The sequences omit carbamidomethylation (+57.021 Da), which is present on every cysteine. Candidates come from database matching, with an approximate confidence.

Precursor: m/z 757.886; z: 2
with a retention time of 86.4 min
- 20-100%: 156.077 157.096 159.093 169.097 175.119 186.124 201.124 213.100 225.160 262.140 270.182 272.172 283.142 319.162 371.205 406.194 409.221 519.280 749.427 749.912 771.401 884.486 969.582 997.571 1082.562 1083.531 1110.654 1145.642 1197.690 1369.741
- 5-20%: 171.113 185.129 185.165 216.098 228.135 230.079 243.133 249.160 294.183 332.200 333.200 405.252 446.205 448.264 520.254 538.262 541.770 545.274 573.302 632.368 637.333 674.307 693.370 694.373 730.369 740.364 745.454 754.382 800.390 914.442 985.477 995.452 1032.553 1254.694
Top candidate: VGLYPANYVEPVGH (prob. 99%)
Mods: none
Chemical formula: C71H103N17O20
Monoisotopic mass: 1513.7565 Da
Share of listed intensity explained: 23%
Backbone bonds with an ion: 11 of 13
Neutral mass: 1513.757 Da
Fragment matches: 156.077 is y1, 157.096 is b2, 213.100 is y2, 270.182 is b3, 283.142 is internal PAN, 409.221 is y4, 446.205 is internal YPAN, 520.254 is y5-H2O, 538.262 is y5, 541.770 is y10^2, 545.274 is internal PANYV, 637.333 is y6, 800.390 is y7, 914.442 is y8, 985.477 is y9

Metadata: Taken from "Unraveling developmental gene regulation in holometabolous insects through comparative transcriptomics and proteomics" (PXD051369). Source species: Bombyx mori. Sample conditions: material: whole animal; time: egg, freshly laid (white); stage: egg. Digestion protease: trypsin. Tandem mass spectra were obtained on Orbitrap Exploris 480 by means of HCD fragmentation.